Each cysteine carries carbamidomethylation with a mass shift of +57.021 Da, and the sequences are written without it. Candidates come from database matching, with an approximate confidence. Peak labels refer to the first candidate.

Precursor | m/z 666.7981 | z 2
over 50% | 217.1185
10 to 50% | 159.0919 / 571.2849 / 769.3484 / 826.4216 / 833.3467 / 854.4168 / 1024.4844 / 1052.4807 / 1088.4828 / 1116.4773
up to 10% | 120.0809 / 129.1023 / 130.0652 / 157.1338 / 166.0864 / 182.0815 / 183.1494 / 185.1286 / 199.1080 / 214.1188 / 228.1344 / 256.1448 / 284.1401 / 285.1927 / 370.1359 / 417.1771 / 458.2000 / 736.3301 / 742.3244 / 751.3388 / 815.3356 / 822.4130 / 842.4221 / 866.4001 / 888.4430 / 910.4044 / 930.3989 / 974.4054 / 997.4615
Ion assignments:
ion	m/z
y2	217.1185
b7	833.3467
b7 2+	417.1771
b8	930.3989
b9	1116.4773
y2-H2O	199.1080
b7-CH4SO	769.3484
b7-H2O	815.3356
b8-CH4SO	866.4001
b9-CH4SO	1052.4807
a9	1088.4828
internal PW-CO	256.1448
internal PW	284.1401
internal REGD	458.2000
imm W	159.0919
Possible peptides:
#1 M(+15.99)DIREGDPWPT	fairly high, 85%
#2 none of these	very low, 15%
Elemental formula: C57H85N15O20S; Theoretical neutral mass: 1331.5816 Da; Precursor error: +0.0 ppm; Intensity explained: 67%; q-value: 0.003; Protein match: Nematode Specific Peptide family (nsph-3.2, Q17633); Position in protein: 197-207; Taxon: Caenorhabditis elegans; Measured neutral mass: 1331.582 Da

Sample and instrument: Taxonomy: Caenorhabditis elegans. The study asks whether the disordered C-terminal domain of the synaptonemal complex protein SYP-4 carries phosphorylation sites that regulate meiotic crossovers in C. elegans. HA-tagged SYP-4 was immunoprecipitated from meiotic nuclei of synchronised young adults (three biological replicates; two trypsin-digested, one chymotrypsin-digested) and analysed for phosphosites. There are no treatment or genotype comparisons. Experimental condition: strain: syp-4::ha(ie29); gfp::cosa-1(meIs8); genotype: HA-tagged SYP-4, GFP-tagged COSA-1; material: meiotic nuclei from germline; time: young adult (48 hours after L1); medium: peptone-enriched nematode growth medium with E. coli OP50; treatment: bait: anti-HA antibody (SYP-4::HA); extract: anti-HA immunoprecipitation, in-gel digestion. Protease: chymotrypsin.